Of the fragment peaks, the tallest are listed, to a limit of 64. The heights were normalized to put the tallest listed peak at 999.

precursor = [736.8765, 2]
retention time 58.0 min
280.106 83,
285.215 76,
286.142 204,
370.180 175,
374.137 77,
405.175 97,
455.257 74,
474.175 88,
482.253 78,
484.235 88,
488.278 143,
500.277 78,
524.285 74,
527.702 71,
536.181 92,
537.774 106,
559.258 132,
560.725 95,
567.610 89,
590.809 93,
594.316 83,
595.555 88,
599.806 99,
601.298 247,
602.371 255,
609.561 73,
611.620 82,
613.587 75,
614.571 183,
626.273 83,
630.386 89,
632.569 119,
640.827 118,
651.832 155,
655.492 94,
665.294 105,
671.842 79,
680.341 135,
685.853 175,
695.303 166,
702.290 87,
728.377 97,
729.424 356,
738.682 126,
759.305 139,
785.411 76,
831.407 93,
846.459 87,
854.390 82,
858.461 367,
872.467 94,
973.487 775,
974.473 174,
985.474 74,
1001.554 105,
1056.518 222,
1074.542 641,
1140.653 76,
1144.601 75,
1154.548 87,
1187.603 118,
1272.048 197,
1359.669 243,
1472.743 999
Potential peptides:
1. IGDLTDEQLDVVR (99%)
PTMs: none
Calculated mass: 1471.7518 Da
Precursor error: -9.1 ppm
Matched intensity: 40%
Bond coverage: 8 of 12
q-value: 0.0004
Neutral mass: 1471.738 Da
Order not fixed by the main ion series: Q8-L9, D10-R13
Assigned peaks:
280.106 83 (unknown),
285.215 76 (unknown),
286.142 204 (b3),
370.180 175 (unknown),
374.137 77 (unknown),
405.175 97 (unknown),
455.257 74 (unknown),
474.175 88 (unknown),
482.253 78 (b5-H2O),
484.235 88 (unknown),
488.278 143 (y4),
500.277 78 (b5),
524.285 74 (unknown),
527.702 71 (unknown),
536.181 92 (unknown),
537.774 106 (y9²⁺),
559.258 132 (unknown),
560.725 95 (unknown),
567.610 89 (unknown),
590.809 93 (unknown),
594.316 83 (y10²⁺),
595.555 88 (unknown),
599.806 99 (unknown),
601.298 247 (unknown),
602.371 255 (unknown),
609.561 73 (unknown),
611.620 82 (unknown),
613.587 75 (unknown),
614.571 183 (unknown),
626.273 83 (unknown),
630.386 89 (unknown),
632.569 119 (unknown),
640.827 118 (unknown),
651.832 155 (y11²⁺),
655.492 94 (unknown),
665.294 105 (unknown),
671.842 79 (unknown),
680.341 135 (y12²⁺),
685.853 175 (unknown),
695.303 166 (unknown),
702.290 87 (unknown),
728.377 97 (parent-NH3²⁺),
729.424 356 (y6),
738.682 126 (unknown),
759.305 139 (unknown),
785.411 76 (unknown),
831.407 93 (unknown),
846.459 87 (unknown),
854.390 82 (b8-H2O),
858.461 367 (y7),
872.467 94 (unknown),
973.487 775 (y8),
974.473 174 (unknown),
985.474 74 (b9),
1001.554 105 (unknown),
1056.518 222 (y9-H2O),
1074.542 641 (y9),
1140.653 76 (unknown),
1144.601 75 (unknown),
1154.548 87 (unknown),
1187.603 118 (y10),
1272.048 197 (unknown),
1359.669 243 (y12),
1472.743 999 (unknown)

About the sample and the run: Digestion of the proteins employed trypsin. MS instrument: timsTOF Pro.